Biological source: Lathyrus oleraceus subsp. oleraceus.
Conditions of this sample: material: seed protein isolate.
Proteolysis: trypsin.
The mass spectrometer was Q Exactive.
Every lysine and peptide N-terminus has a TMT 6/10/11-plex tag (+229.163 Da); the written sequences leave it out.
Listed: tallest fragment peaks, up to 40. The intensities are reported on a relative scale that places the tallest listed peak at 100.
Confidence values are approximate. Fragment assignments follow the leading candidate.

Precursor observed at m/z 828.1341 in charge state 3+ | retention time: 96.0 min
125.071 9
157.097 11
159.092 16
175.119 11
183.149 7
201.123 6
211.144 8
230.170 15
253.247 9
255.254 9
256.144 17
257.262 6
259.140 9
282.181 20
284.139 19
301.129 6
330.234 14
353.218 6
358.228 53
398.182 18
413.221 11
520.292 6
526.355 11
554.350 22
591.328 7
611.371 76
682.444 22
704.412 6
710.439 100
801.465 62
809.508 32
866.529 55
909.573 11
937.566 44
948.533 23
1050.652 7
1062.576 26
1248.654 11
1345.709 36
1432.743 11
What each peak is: internal VG = 157.097; Imm-W = 159.092; y1 = 175.119; internal PL-CO = 183.149; internal IS = 201.123; internal PL = 211.144; whole tag = 230.170; internal PW-CO = 256.144; y2-NH3 = 259.140; internal PLA = 282.181; internal PW = 284.139; internal WN = 301.129; a1 = 330.234; internal PVGV = 353.218; b1 = 358.228; internal PWN = 398.182; internal PLAM = 413.221; y4 = 520.292; a3 = 526.355; b3 = 554.350; y5 = 591.328; b4 = 611.371; a5 = 682.444; y6 = 704.412; b5 = 710.439; y7 = 801.465; b6 = 809.508; b7 = 866.529; a8 = 909.573; b8 = 937.566; y8 = 948.533; b9 = 1050.652; y9 = 1062.576; y10 = 1248.654; y11 = 1345.709; y12 = 1432.743
Candidates:
1) QPVGVVGAISPWNFPLAMITR 99%
PTMs: only the fixed ones | Molecular formula: C113[13C]4H185N28[15N]O28S | Calculated monoisotopic mass: 2481.3769 Da | Error: +1.4 ppm | Backbone bonds with an ion: 17 of 20 | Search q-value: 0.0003 | Protein: Succinate-semialdehyde dehydrogenase (KIW84_010327, A0A9D4YJN2) | Taxon: Pisum sativum | Precursor neutral mass: 2481.380 Da | Residues whose order the peaks leave open: P2-V3, M18-T20